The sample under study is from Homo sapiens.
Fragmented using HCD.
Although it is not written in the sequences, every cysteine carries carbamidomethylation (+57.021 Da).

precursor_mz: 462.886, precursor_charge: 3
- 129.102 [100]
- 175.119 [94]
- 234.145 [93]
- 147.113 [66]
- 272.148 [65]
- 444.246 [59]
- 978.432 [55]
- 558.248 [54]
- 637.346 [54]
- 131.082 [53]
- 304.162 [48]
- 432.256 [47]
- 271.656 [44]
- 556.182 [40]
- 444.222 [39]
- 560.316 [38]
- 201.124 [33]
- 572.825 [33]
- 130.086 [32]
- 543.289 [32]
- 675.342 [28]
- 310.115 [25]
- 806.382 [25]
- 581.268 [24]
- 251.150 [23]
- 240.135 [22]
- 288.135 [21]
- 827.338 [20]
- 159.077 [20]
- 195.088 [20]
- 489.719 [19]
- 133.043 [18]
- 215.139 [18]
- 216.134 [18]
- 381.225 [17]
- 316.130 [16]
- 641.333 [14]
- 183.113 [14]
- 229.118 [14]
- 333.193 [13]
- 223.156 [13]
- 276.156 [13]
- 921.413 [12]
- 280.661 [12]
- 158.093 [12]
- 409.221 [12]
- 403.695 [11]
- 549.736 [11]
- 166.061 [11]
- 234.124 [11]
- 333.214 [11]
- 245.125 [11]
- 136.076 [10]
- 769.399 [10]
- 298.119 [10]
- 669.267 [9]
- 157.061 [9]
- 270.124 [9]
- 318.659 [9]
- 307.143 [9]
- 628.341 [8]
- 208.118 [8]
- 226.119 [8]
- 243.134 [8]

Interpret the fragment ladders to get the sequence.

The uncharged mass of the precursor at m/z 462.886 (3+) is 1385.636 Da.

The y ions, taken from the C-terminus, build up from water plus a proton (19.018):
y1 175.119: +156.101 = R
y2 304.162: +129.043 = E
y3 432.256: +128.094 = K
y4 560.316: +128.060 = Q
y5 675.342: +115.026 = D
y6 806.382: +131.040 = M
y7 921.413: +115.031 = D
y8 978.432: +57.019 = G
Step from the last y ion to MH+: 408.21 = an unassigned stretch

b ladder from the N-terminus, baseline proton = 1.007:
b2 159.077: +158.070 = a gap (could be A + S, or G + T, in either order)
b4 409.221: +250.144 = a gap (could be H + L/I, in either order)
b6 581.268: +172.047 = a gap (could be D + G, in either order)
b8 827.338: +246.070 = a gap (could be D + M, in either order)

Putting the steps together: [158.070][250.144]GDMDQKER. This is not a full sequence.

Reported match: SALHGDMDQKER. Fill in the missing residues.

158.070: SA, 158.069 by calculation
250.144: LH, 250.143 by calculation
The whole peptide comes to 1385.636 Da, against 1385.636 measured.

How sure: very strong
Peak labels:
ion	m/z
y1 +R	175.119
y2 +E	304.162
y3 +K	432.256
y4 +Q	560.316
y4^2	280.661
y5 +D	675.342
y6 +M	806.382
y6^2	403.695
y7 +D	921.413
y8 +G	978.432
y8^2	489.719
y9^2 +H	558.248
b2 +SA	159.077
b4 +LH	409.221
b6 +GD	581.268
b8 +MD	827.338
y1-NH3	158.093
y3-NH3^2	208.118
y4-NH3	543.289
y4-H2O^2	271.656
y4-NH3^2	272.148
y9-NH3^2	549.736
a2	131.082
a4	381.225
int. HG	195.088
int. LH-CO	223.156
int. LH	251.150
int. HGD	310.115